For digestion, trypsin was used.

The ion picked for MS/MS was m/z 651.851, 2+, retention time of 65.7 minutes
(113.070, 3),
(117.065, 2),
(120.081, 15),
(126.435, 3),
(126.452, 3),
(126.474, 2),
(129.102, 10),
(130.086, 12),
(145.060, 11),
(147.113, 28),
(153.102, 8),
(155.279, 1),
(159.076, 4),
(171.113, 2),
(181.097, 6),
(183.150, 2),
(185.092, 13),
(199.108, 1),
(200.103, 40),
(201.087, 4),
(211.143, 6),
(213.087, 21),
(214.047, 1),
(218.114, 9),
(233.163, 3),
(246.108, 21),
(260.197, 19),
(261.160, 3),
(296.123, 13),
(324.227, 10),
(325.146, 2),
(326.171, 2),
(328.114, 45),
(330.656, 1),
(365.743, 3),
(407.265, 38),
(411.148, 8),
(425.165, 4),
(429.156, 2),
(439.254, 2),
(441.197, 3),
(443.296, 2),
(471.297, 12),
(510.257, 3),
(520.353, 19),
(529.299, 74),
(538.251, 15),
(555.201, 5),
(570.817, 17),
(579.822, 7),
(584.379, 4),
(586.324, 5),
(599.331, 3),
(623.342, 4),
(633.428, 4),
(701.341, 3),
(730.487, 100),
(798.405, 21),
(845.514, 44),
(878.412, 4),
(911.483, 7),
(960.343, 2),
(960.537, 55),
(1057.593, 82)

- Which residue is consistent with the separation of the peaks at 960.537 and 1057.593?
  A residue mass of 97.053, that of proline (P), matches the observed gap of 97.056.

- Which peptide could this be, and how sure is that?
  SGTPDDPIIFLK
ID confidence: near certain, 99%

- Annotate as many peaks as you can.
  - a2, 117.065
- Imm-F, 120.081
- y1-H2O, 129.102
- y1-NH3, 130.086
- b2, 145.060
- y1, 147.113
- GT internal, 159.076
- TP-CO internal, 171.113
- TP-H2O internal, 181.097
- PI-CO internal, 183.150
- PD-CO internal, 185.092
- TP internal, 199.108
- PI internal, 211.143
- PD internal, 213.087
- a3, 218.114
- IF-CO internal, 233.163
- b3, 246.108
- y2, 260.197
- IF internal, 261.160
- PII internal, 324.227
- b4-H2O, 325.146
- DPI internal, 326.171
- PDD internal, 328.114
- y6²⁺, 365.743
- y3, 407.265
- PDDP internal, 425.165
- DPII internal, 439.254
- DDPI internal, 441.197
- PIIF internal, 471.297
- y4, 520.353
- y9²⁺, 529.299
- PDDPI internal, 538.251
- b6-H2O, 555.201
- y10-H2O²⁺, 570.817
- y10²⁺, 579.822
- PIIFL internal, 584.379
- y11-H2O²⁺, 599.331
- y5, 633.428
- y6, 730.487
- y7, 845.514
- y8, 960.537
- y9, 1057.593

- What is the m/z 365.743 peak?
  That's y6²⁺ at m/z 365.743, in other words the last 6 residues (PIIFLK), charge 2+.

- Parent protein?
  Glutaminase A (SMACR_02525, A0A8S8ZQD4), residues 377 to 388.

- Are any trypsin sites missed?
  Count: 0.